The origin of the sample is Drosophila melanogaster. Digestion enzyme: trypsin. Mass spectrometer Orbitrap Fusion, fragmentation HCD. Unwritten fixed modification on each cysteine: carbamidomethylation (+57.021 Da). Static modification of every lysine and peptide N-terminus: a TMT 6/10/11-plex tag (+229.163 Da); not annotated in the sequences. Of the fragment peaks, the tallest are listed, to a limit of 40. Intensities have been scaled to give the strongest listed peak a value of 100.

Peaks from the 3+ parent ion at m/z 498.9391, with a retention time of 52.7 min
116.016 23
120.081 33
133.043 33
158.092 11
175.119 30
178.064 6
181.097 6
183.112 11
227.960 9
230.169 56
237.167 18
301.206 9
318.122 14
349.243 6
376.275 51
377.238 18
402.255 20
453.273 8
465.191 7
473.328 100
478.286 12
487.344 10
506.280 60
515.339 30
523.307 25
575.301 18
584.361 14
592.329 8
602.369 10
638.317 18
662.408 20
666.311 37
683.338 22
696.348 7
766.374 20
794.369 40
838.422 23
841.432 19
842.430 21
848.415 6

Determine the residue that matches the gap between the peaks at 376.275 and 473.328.
The separation is 97.053, consistent with proline (P) at residue mass 97.053.

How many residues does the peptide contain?
8 residues in total.

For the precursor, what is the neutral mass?
It comes to 1493.795 Da, via (m/z − 1.00728) × 3.

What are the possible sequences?
FECQVEPK
Probability correct: 99%

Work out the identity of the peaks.
F immonium (120.081) | C(cam) immonium (133.043) | cleaved tag (230.169) | y2^2 (237.167) | a1 (349.243) | y1 (376.275) | b1 (377.238) | y2 (473.328) | a2 (478.286) | b2 (506.280) | y3-18 (584.361) | y3 (602.369) | a3 (638.317) | b3 (666.311) | a4 (766.374) | b4 (794.369)